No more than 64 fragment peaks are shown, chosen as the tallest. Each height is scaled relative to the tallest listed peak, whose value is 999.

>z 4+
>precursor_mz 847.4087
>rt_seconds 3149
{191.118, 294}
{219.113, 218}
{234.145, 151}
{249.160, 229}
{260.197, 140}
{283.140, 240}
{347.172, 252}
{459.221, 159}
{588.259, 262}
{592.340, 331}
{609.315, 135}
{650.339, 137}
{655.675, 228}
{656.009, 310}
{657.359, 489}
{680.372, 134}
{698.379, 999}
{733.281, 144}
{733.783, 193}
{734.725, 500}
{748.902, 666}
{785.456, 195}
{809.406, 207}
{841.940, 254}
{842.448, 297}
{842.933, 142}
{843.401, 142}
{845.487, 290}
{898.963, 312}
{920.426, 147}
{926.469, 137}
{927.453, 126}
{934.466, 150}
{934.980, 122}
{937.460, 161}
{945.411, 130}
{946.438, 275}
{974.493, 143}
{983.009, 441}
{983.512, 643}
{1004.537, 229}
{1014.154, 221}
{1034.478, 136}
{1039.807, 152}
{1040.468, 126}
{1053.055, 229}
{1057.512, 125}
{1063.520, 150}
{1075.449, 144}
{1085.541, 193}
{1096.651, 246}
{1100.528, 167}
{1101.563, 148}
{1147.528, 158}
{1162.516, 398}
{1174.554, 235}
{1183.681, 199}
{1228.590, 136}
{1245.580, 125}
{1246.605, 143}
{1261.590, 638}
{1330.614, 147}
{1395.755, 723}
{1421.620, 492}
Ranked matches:
1. AFQYVETHGEVC(+57.02)PANWTPDSPTIKPSPAASK as its M+1 isotope - 50%
2. AFQYVETHGEVC(+57.02)PAN(+0.98)WTPDSPTIKPSPAASK - 35%
Source protein: Thioredoxin-dependent peroxide reductase, mitochondrial (PRDX3, P30048) | Neutral mass: 3385.606 Da (M+1 peak)
Identified fragments for the leading candidate: 191.118 a2 | 219.113 b2 | 234.145 y2 | 283.140 internal-PAN | 347.172 b3 | 592.340 y12^2 | 655.675 y19^3 | 656.009 y19^3 13C | 657.359 y7 | 698.379 y14^2 | 748.902 y15^2 | 785.456 y8 | 841.940 y16^2 | 842.448 y16^2 13C | 898.963 y17^2 | 945.411 b16^2 | 974.493 y19-NH3^2 | 983.009 y19^2 | 983.512 y19^2 13C | 1096.651 y11 | 1162.516 b10 | 1183.681 y12 | 1261.590 b11 | 1395.755 y14 | 1421.620 b12

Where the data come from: Sampled organism(s): Homo sapiens. Sample details: health: colorectal cancer. Cleaved with trypsin. Measured on Q Exactive (HCD).